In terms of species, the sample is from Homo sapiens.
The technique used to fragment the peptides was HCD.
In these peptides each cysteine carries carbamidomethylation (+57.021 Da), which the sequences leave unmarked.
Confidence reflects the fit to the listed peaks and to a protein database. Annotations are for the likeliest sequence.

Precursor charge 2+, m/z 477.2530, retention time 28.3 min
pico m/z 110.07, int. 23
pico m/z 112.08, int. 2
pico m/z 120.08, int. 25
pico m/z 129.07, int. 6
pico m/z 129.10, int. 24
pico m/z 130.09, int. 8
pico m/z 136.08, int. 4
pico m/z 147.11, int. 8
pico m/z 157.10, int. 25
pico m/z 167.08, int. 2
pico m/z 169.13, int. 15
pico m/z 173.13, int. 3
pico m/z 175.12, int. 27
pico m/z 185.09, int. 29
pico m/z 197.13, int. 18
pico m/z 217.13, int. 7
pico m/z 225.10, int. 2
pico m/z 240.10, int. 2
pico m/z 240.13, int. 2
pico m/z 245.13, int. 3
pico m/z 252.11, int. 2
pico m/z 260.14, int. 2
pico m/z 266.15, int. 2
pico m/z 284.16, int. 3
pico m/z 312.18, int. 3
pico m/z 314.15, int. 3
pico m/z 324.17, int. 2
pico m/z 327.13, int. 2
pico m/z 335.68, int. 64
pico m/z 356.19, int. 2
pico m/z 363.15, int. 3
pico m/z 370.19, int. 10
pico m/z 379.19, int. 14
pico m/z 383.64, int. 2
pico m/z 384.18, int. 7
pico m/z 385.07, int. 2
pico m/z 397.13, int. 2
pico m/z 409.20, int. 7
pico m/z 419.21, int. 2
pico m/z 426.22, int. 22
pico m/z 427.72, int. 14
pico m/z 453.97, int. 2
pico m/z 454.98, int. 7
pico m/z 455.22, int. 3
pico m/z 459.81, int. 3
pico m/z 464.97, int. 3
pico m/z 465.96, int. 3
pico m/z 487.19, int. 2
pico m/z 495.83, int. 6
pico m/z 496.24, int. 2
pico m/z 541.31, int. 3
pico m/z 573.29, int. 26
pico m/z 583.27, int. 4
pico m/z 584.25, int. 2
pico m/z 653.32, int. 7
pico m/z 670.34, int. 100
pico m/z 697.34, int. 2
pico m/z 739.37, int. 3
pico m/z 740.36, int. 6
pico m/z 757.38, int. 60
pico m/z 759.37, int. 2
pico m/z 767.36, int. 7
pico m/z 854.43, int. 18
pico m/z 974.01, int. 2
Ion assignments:
110.07	immonium H
120.08	immonium F
157.10	int(PS-CO)
167.08	int(PS-H2O)
169.13	a(2)
175.12	y(1)
185.09	int(PS)
197.13	b(2)
217.13	int(PF-CO)
245.13	int(PF)
252.11	int(NH)
266.15	b(3)-H2O
284.16	b(3)
312.18	y(2)
335.68	y(5)++
370.19	y(6)-H2O++
379.19	y(6)++
409.20	y(3)-NH3
419.21	y(7)-NH3++
426.22	y(3)
427.72	y(7)++
573.29	y(4)
653.32	y(5)-NH3
670.34	y(5)
739.37	y(6)-H2O
740.36	y(6)-NH3
757.38	y(6)
854.43	y(7)
Best match: VPSPFNHR
Match confidence: confident, 99%
PTMs: none
Monoisotopic mass: 952.4879 Da
From protein: Drebrin (DBN1, Q16643)
Residues: 310-317
Species: Homo sapiens
Residues whose order the peaks leave open: none